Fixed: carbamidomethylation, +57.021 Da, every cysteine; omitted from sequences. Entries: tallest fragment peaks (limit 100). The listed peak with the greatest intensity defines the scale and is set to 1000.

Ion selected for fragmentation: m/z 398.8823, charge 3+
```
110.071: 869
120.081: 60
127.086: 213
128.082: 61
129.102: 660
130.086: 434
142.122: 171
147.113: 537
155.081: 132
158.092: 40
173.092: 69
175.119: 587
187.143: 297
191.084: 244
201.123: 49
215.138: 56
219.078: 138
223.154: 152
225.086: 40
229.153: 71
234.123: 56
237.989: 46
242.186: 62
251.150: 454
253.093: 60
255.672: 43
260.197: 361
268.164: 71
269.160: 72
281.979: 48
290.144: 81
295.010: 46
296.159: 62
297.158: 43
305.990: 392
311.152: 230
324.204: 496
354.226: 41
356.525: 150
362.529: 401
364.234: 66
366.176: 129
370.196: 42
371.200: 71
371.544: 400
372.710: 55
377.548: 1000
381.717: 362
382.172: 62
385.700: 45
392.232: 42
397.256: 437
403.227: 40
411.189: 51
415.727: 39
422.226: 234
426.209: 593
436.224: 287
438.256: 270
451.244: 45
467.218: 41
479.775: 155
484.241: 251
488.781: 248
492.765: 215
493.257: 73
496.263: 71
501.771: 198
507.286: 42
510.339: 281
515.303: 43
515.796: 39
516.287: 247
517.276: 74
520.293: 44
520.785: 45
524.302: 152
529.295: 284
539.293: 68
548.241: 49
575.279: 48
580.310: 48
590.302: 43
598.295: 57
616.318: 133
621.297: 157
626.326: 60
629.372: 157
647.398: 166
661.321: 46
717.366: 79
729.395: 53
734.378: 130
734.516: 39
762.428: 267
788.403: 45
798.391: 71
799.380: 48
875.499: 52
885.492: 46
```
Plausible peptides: {"M[Oxidation]ATLDHLHLK": "99%"}
Modifications: oxidation on M1
Calculated monoisotopic mass: 1193.6227 Da
Share of listed intensity explained: 50%
Bonds covered: 9 of 9
Source protein: Testis-specific serine kinase substrate (TSKS, Q9UJT2)
Residues: 544-553
Organism: Homo sapiens
Order taken from the database: none
Identified fragments: 110.071 (imm H), 129.102 (y1-H2O), 130.086 (y1-NH3), 147.113 (y1), 155.081 (b2-CH4SO), 191.084 (a2), 219.078 (b2), 242.186 (y2-H2O), 255.672 (y4²⁺), 260.197 (y2), 324.204 (y5²⁺), 364.234 (LHL internal), 366.176 (LDH internal), 372.710 (y6-H2O²⁺), 377.548 (parent-CH4SO³⁺), 381.717 (y6²⁺), 397.256 (y3), 438.256 (y7²⁺), 479.775 (y8-H2O²⁺), 484.241 (b5-CH4SO), 488.781 (y8²⁺), 510.339 (y4), 515.303 (y9-H2O²⁺), 515.796 (y9-NH3²⁺), 524.302 (y9²⁺), 548.241 (b5), 621.297 (b6-CH4SO), 647.398 (y5), 734.378 (b7-CH4SO), 762.428 (y6), 798.391 (b7), 875.499 (y7)

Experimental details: Species sampled: Homo sapiens. The sample was digested using trypsin. How were the ions fragmented? By HCD.